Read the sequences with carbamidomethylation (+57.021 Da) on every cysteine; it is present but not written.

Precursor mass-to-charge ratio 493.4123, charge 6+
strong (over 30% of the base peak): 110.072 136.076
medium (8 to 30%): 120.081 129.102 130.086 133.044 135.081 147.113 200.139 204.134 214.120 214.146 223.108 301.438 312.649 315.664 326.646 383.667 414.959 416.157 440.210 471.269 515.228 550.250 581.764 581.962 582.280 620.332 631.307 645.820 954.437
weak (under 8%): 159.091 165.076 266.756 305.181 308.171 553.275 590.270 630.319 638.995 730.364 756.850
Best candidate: HYDVHNLYGLSHTKPTYDALHSTTGK
Match confidence: probable, 90%
Not ruled out: none
Modifications: none
Matched intensity: 59%
Protein: Sucrase-isomaltase, intestinal (si, A0AC58HWA7)
Measured neutral mass: 2954.430 Da
Order taken from the database: H1-D3, Y8-G9, S11-K14, P15-L20, H21-T23
Ions assigned:
110.072 Imm-H
129.102 y1-H2O
130.086 y1-NH3
136.076 Imm-Y
147.113 y1
204.134 y2
305.181 y3
315.664 y6++
326.646 b5++
383.667 b6++
416.157 b3
440.210 b7++
515.228 b4
550.250 b9++
581.962 y16+++
630.319 y6
645.820 y12++

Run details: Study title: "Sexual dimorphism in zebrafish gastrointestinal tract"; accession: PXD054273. The origin of the sample is Danio rerio. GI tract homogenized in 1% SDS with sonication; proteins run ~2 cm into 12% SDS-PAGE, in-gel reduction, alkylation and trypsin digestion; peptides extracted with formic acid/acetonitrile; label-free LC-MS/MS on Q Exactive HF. Experimental condition: material: gastrointestinal tract. Digestion of the proteins employed trypsin. Fragment spectra were generated by HCD and measured on Q Exactive HF.